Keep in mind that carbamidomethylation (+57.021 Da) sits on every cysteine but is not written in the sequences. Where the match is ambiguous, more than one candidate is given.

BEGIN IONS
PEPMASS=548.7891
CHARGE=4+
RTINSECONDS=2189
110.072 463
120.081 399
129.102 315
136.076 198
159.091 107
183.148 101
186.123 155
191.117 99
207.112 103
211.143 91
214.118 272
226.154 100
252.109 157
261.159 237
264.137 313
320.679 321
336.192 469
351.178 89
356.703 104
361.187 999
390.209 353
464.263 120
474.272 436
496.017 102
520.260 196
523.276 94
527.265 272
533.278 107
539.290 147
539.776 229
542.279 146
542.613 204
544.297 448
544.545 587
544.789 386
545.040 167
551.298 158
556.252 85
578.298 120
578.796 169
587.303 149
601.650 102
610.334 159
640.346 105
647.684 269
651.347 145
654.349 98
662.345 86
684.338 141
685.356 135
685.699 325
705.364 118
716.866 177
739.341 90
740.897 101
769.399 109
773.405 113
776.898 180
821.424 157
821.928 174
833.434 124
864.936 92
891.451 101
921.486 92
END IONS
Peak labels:
y4 390.209
y5 527.265
y5++ 264.137
y6 640.346
y6++ 320.679
y6+++ 214.118
y7 769.399
y9++ 523.276
y10++ 587.303
y11++ 651.347
y14++ 821.424
y15++ 864.936
y16++ 921.486
y17+++ 647.684
y18+++ 685.699
b2 252.109
b3 351.178
b4 464.263
b5 551.298
b7 705.364
b8 891.451
b13++ 776.898
b14++ 833.434
b15+++ 601.650
b17+++ 654.349
y10-H2O++ 578.298
y10-NH3++ 578.796
b5-H2O 533.278
prec-H2O++++ 544.297
immonium H 110.072
immonium Y 136.076
immonium W 159.091
prec-H2O++++ iso1 544.545
y14++ iso1 821.928
Suggested sequence: HNVLSPGWKQYLELHASGR 99%
Monoisotopic mass: 2191.1287 Da
Share of listed intensity explained: 52%
Cleavages seen: 14 of 18
Neutral mass: 2191.127 Da
Residues the ladder does not order: P6-G7, Y11-L12, A16-S17, G18-R19

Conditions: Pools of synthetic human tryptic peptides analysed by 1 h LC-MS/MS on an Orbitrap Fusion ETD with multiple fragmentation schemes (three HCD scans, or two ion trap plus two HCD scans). Sample conditions: run type: standard. The method of fragmentation was HCD. The peptides are synthetic standards.